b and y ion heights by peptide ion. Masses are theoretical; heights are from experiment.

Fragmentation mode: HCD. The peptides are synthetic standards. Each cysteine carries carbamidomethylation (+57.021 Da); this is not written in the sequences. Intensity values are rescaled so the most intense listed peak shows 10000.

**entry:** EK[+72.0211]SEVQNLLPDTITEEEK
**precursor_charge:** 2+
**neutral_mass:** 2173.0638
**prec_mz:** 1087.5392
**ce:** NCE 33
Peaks
147.113; 346 [y1]
276.155; 522 [y2]
330.166; 1917 [b2]
405.198; 422 [y3]
417.198; 1405 [b3]
534.241; 781 [y4]
546.241; 698 [b4]
635.288; 2069 [y5]
645.309; 547 [b5]
748.372; 434 [y6]
849.420; 1161 [y7]
964.447; 356 [y8]
1000.495; 742 [b8]
1061.500; 10000 [y9]
1174.584; 2412 [y10]
1287.668; 818 [y11]
1401.711; 963 [y12]
1529.769; 428 [y13]
//

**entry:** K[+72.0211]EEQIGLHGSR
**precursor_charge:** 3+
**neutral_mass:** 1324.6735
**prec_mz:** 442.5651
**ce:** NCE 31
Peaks
175.119; 9736 [y1]
228.619; 6357 [y4++]
262.151; 1844 [y2]
285.161; 2148 [y5++]
313.672; 3911 [y6++]
319.172; 8848 [y3]
330.166; 5698 [b2]
370.214; 3352 [y7++]
456.231; 8096 [y4]
459.209; 1625 [b3]
498.765; 4031 [y9++]
504.261; 358 [b8++]
563.286; 3694 [y10++]
569.315; 3000 [y5]
587.267; 2010 [b4]
626.337; 10000 [y6]
700.351; 277 [b5]
739.421; 4980 [y7]
757.373; 1731 [b6]
867.480; 1219 [y8]
870.457; 432 [b7]
//

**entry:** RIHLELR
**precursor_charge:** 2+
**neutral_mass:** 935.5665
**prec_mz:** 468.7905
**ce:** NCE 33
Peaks
175.119; 5264 [y1]
260.671; 297 [b4++]
270.192; 458 [b2]
288.203; 10000 [y2]
325.193; 1750 [b5++]
334.198; 1561 [y5++]
381.735; 421 [b6++]
390.740; 535 [y6++]
407.251; 1289 [b3]
417.246; 485 [y3]
520.335; 977 [b4]
530.330; 1216 [y4]
649.378; 8223 [b5]
667.389; 2446 [y5]
762.462; 1578 [b6]
780.473; 2688 [y6]
//

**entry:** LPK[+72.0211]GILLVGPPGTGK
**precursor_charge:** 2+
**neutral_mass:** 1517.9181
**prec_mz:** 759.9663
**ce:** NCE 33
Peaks
147.113; 916 [y1]
204.134; 1383 [y2]
211.144; 1086 [b2]
305.182; 833 [y3]
362.203; 390 [y4]
411.260; 4031 [b3]
459.256; 2013 [y5]
468.282; 5503 [b4]
556.309; 6338 [y6]
581.366; 3672 [b5]
613.330; 10000 [y7]
654.898; 308 [y13++]
694.450; 2455 [b6]
703.424; 6968 [y14++]
712.399; 4153 [y8]
807.534; 923 [b7]
825.483; 3347 [y9]
906.602; 545 [b8]
938.567; 4871 [y10]
963.624; 681 [b9]
1051.651; 946 [y11]
1108.672; 5444 [y12]
1308.789; 2340 [y13]
1405.841; 260 [y14]
//

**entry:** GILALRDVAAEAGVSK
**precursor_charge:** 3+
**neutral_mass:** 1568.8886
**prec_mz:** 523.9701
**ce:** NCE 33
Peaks
147.113; 2964 [y1]
171.113; 718 [b2]
234.145; 4404 [y2]
284.197; 2434 [b3]
333.213; 1276 [y3]
355.234; 1584 [b4]
468.318; 381 [b5]
555.319; 10000 [b11++]
590.838; 8394 [b12++]
1109.631; 353 [b11]
//

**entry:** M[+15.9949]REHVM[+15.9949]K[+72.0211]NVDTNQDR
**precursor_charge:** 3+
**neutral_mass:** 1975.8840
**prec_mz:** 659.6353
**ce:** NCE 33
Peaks
175.119; 2292 [y1]
285.626; 1245 [b4++]
335.160; 3613 [b5++]
408.678; 3784 [b6++]
508.736; 1006 [b7++]
532.247; 1945 [y4]
565.758; 2527 [b8++]
570.245; 5542 [b4]
615.292; 876 [b9++]
633.295; 5571 [y5]
669.314; 1908 [b5]
748.322; 10000 [y6]
816.349; 1908 [b6]
847.390; 4429 [y7]
961.433; 5742 [y8]
1161.549; 1949 [y9]
//